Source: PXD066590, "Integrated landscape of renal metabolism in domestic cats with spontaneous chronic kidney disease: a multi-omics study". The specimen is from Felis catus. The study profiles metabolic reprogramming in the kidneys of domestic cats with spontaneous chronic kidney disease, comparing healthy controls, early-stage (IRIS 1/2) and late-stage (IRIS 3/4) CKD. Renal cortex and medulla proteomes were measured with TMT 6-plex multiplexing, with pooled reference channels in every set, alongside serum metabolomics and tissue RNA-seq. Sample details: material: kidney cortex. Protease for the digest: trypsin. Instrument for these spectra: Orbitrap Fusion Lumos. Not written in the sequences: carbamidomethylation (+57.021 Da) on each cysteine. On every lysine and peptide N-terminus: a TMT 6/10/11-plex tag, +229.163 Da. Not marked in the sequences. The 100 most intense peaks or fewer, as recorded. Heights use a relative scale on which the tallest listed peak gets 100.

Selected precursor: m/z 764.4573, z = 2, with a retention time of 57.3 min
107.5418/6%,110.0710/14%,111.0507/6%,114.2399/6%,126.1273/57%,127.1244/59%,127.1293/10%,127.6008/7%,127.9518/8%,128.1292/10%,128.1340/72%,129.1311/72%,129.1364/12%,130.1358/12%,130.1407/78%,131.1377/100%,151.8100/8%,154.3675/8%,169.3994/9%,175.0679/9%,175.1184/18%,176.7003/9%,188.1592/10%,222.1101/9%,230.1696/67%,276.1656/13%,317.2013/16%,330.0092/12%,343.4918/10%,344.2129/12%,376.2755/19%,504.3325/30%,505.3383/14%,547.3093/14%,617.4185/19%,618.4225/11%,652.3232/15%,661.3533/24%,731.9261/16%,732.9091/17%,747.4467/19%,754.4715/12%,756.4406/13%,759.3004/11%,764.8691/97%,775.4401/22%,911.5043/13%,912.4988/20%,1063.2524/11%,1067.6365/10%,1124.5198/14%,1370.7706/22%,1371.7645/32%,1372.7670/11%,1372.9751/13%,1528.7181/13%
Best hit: SMVNLHIQK
Confidence: 0.99
Chemical formula: C62[13C]8H120N16[15N]2O17S
Calculated mass: 1526.9009 Da
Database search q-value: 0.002
Source protein: CDGSH iron-sulfur domain-containing protein 2 (CISD1, A0ABI7Z8T9)
Residues: 139-147
Protein's organism: Felis catus
What each peak is:
- y1, 376.28
- y2, 504.33
- y3, 617.42
- y4, 754.47
- b1, 317.20
- b3, 547.31
- b4, 661.35
- b6, 911.50
- immonium H, 110.07
- whole tag, 230.17
- reporter, 126.13
- reporter, 127.12
- reporter, 127.13
- reporter, 128.13
- reporter, 128.13
- reporter, 129.13
- reporter, 129.14
- reporter, 130.14
- reporter, 130.14
- reporter, 131.14
- y2 isotope, 505.34
- y3 isotope, 618.42